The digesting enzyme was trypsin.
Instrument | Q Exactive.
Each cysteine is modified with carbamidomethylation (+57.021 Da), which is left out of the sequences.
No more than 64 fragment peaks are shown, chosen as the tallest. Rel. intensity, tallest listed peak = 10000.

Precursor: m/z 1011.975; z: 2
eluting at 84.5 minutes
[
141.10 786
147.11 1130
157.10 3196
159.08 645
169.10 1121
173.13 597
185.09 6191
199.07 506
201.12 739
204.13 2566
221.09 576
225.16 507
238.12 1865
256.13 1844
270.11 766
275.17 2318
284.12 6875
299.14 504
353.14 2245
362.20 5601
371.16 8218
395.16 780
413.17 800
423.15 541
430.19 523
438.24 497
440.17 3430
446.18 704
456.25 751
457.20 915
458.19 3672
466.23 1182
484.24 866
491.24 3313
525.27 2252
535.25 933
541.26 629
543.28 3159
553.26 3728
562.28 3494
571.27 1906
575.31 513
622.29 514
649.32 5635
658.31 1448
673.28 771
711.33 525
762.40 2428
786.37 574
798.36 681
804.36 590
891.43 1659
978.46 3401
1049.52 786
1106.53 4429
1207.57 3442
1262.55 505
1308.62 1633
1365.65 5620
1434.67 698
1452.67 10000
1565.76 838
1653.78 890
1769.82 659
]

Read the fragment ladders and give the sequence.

The precursor sits at m/z 1011.975 with charge 2+, so the neutral mass is 2021.935 Da.

y-ion series, C-terminus onward, starting at 19.018 (water plus a proton):
y1 147.11: +128.09 = K
y2 204.13: +57.02 = G
y3 275.17: +71.04 = A
y4 362.20: +87.03 = S
y5 491.24: +129.04 = E
y6 562.28: +71.04 = A
y7 649.32: +87.04 = S
y8 762.40: +113.08 = L/I
y9 891.43: +129.03 = E
y10 978.46: +87.03 = S
y 1106.53: +128.07 = possibly Q, or A + G (order not shown)
y 1207.57: +101.04 = T
y 1308.62: +101.05 = T
y 1365.65: +57.03 = G
y 1452.67: +87.02 = S
y 1565.76: +113.09 = L/I
Delta (MH+ - last y): 457.18 = an open gap

b ladder, read from the N-terminal end, beginning with a proton (1.007):
b2 185.09: +184.08 = possibly P + S (order not shown)
b3 256.13: +71.04 = A
b4 371.16: +115.03 = D
b5 458.19: +87.03 = S
b6 571.27: +113.08 = L/I
b7 658.31: +87.04 = S

Partial sequence: <184.08>ADSLSGTT<128.07>SELSAESAGK. Mass does not tell L from I, so L stands for either.

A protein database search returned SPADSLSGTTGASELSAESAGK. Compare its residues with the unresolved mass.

184.08 Da is SP, whose residues add up to 184.085.
128.07 Da is GA, whose residues add up to 128.059.
Whole peptide: calculated 2021.939 Da, measured 2021.935.

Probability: 99%
What each peak is: y1 (147.11), y2 (204.13), y3 (275.17), y4 (362.20), y5 (491.24), y6 (562.28), y7 (649.32), y8 (762.40), y9 (891.43), y10 (978.46), y11 (1049.52), y11(2+) (525.27), y12 (1106.53), y13 (1207.57), y14 (1308.62), y15 (1365.65), y16 (1452.67), y17 (1565.76), b2 (185.09), b3 (256.13), b4 (371.16), b5 (458.19), b6 (571.27), b7 (658.31), y16-H2O (1434.67), b3-H2O (238.12), b4-H2O (353.14), b5-H2O (440.17), b6-H2O (553.26), b9-H2O (798.36), a2 (157.10), a5 (430.19), a6 (543.28), int. PA-CO (141.10), int. GT (159.08), int. PA (169.10), int. SL-CO (173.13), int. SL (201.12), int. PAD (284.12)